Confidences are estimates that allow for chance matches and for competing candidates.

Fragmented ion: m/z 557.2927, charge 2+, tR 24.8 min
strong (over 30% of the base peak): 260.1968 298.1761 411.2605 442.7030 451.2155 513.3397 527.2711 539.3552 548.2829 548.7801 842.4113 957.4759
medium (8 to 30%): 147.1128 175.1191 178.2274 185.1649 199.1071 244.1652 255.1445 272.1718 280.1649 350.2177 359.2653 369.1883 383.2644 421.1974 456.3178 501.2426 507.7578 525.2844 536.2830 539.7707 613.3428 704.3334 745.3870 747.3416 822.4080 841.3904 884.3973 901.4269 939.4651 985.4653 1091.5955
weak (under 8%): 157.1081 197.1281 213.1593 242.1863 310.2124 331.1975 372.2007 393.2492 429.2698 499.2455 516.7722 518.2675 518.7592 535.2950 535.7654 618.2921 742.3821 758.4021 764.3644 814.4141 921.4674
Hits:
* VIHEQVNPR plus a sodium ion in place of a proton (+21.982 Da), site not determined, probability 0.90
Source protein: DNA topoisomerase 2-alpha (Top2a, Q01320)
Observed mass: 1112.571 Da
Assignments:
- 175.1191: y1
- 272.1718: y2
- 613.3428: y5
- 764.3644: y6
- 901.4269: y7
- 451.2155: y7++
- 507.7578: y8++
- 213.1593: b2
- 350.2177: b3
- 501.2426: b4
- 842.4113: b7
- 939.4651: b8
- 157.1081: y1-H2O
- 255.1445: y2-NH3
- 369.1883: y3-NH3
- 747.3416: y6-NH3
- 884.3973: y7-NH3
- 442.7030: y7-NH3++
- 499.2455: y8-NH3++
- 185.1649: a2
- 814.4141: a7
- 548.2829: p-H2O++
- 548.7801: p-NH3++

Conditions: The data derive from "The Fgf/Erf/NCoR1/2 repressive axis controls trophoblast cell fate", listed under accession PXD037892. Species: Mus musculus. Conditions of this sample: strain: TSGFP trophoblast stem cell line; material: trophoblast stem cells; genotype: Tbl1x-3xFlag overexpression; treatment: PD0325901; dose: 3 µM; extract: anti-FLAG co-immunoprecipitation of nuclear extract, on-bead digest; method: Orbitrap Fusion Lumos. Protease: trypsin. The experiment used HCD for fragmentation.